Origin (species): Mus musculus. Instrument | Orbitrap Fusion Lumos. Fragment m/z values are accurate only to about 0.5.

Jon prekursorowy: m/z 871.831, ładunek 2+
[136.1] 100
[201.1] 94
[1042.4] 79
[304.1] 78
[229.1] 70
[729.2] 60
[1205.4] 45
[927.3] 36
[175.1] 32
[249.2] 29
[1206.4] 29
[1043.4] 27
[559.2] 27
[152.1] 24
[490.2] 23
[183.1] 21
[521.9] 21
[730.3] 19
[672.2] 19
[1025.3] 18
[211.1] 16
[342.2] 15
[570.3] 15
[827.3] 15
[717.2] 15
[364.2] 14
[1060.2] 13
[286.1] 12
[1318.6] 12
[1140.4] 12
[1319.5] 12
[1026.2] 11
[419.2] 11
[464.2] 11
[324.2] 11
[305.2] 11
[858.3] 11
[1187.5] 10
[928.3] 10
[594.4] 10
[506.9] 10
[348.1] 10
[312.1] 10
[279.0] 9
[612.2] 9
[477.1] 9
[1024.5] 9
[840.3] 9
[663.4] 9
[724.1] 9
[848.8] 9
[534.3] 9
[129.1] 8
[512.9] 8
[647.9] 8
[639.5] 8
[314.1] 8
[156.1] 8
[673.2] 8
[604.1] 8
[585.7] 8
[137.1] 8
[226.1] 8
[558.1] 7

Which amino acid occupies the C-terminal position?
Arginine, i.e. R.

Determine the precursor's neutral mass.
1741.647 Da, found by subtracting 1.00728 from the m/z and multiplying the difference by 2.

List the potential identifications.
EVLYDS[Phospho]EGLS[Phospho]ADER
Chance of being right: 90%
Runners-up: EVLY[Phospho]DSEGLS[Phospho]ADER, 5%
The site of the modification is ambiguous.

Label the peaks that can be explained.
136.1: imm. Y | 175.1: y1 | 201.1: a2 | 211.1: b2-H2O | 229.1: b2 | 286.1: y2-H2O | 304.1: y2 | 324.2: b3-H2O | 342.2: b3 | 419.2: y3 | 490.2: y4 | 559.2: y5-H3PO4 | 729.2: y7-H3PO4 | 730.3: y7-H3PO4 13C | 827.3: y7 | 858.3: y8-H3PO4 | 1025.3: y9-H3PO4 | 1026.2: y9-H3PO4 13C | 1140.4: y10-H3PO4

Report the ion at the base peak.
The peak at m/z 136.1 comes from imm. Y, that is, the immonium ion of tyrosine.

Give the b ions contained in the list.
b2 and b3.

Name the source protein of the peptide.
Splicing factor, arginine/serine-rich 19 (Scaf1, Q5U4C3), residues 686 to 699.